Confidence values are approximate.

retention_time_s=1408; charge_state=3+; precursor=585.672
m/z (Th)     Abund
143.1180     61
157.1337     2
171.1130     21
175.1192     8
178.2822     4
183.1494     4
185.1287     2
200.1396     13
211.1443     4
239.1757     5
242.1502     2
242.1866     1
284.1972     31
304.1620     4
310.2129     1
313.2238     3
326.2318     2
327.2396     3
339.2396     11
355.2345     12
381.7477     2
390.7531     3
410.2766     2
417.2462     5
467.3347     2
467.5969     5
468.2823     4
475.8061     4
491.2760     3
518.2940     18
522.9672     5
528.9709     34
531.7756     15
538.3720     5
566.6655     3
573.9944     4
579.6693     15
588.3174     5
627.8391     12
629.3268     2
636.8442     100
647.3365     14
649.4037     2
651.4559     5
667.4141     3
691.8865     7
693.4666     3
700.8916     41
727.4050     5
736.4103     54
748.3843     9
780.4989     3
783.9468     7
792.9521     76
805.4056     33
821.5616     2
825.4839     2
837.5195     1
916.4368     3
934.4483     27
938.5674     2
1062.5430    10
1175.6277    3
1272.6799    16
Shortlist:
* GILAKPLKEGTETIER (0.99)
Calculated mass: 1753.9938 Da | Cleavages seen: 15 of 15 | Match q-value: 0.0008 | Precursor neutral mass: 1753.994 Da | Residues whose order the peaks leave open: none
Identified fragments: a2 143.1180, int. LA-CO 157.1337, b2 171.1130, y1 175.1192, int. PL-CO 183.1494, int. LA 185.1287, int. AK 200.1396, int. PL 211.1443, int. LK 242.1866, b3 284.1972, y2 304.1620, int. LAK 313.2238, a4 327.2396, int. KPL 339.2396, b4 355.2345, int. LAKP 410.2766, y3 417.2462, int. KPLK 467.3347, int. PLKE 468.2823, b9²⁺ 475.8061, y13³⁺ 491.2760, y4 518.2940, y14³⁺ 528.9709, y9²⁺ 531.7756, y15³⁺ 566.6655, parent-H2O³⁺ 579.6693, y10²⁺ 588.3174, y11-H2O²⁺ 627.8391, y5-H2O 629.3268, y11²⁺ 636.8442, y5 647.3365, y12-H2O²⁺ 691.8865, b7 693.4666, y12²⁺ 700.8916, y13-H2O²⁺ 727.4050, y13²⁺ 736.4103, y6 748.3843, y14-H2O²⁺ 783.9468, y14²⁺ 792.9521, y7 805.4056, b8 821.5616, y8-H2O 916.4368, y8 934.4483, y9 1062.5430, y10 1175.6277, y11 1272.6799

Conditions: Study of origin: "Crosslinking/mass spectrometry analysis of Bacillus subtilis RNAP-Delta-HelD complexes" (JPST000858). The sample: organism: Bacillus subtilis; material: purified RNA polymerase complex; genotype: RNAP from helD and rpoE (delta) deletion strain; treatment: none (RNAP alone); extract: SEC-enriched crosslinked peptides; fraction: SEC fraction 8. Proteolytic enzyme: trypsin. Mass spectrometer used: Orbitrap Fusion Lumos.